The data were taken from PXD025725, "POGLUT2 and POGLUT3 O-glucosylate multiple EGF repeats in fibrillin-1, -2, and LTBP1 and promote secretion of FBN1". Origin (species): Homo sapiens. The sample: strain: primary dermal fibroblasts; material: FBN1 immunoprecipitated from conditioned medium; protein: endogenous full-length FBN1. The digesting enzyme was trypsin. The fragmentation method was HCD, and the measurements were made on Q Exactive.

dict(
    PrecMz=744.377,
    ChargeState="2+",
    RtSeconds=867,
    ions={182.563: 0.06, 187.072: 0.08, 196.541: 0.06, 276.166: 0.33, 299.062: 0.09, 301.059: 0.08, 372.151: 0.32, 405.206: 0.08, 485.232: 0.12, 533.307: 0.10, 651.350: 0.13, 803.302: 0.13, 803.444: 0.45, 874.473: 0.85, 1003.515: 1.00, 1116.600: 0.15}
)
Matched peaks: 276.166 (y2+), 405.206 (y3+), 533.307 (y4+), 803.444 (y7+), 874.473 (y8+), 1003.515 (y9+), 1116.600 (y10+), 651.350 (y12++), 187.072 (b2+), 372.151 (b4+), 485.232 (b5+)
What it could be: {"ADANLEAGNVKETR": "very strong"}
Chemical formula: C60H102N20O24 | Theoretical neutral mass: 1486.7376 Da | Matched intensity: 89% | Cleavages seen: 8 of 13 | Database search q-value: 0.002 | Source protein: Fibrillin-1 (FBN1, P35555) | Location: 25-38 | Precursor neutral mass: 1486.739 Da | Cleavage: one end was not made by the enzyme | Stretches of unproven order: A1-D2, A3-N4, G8-V10, T13-R14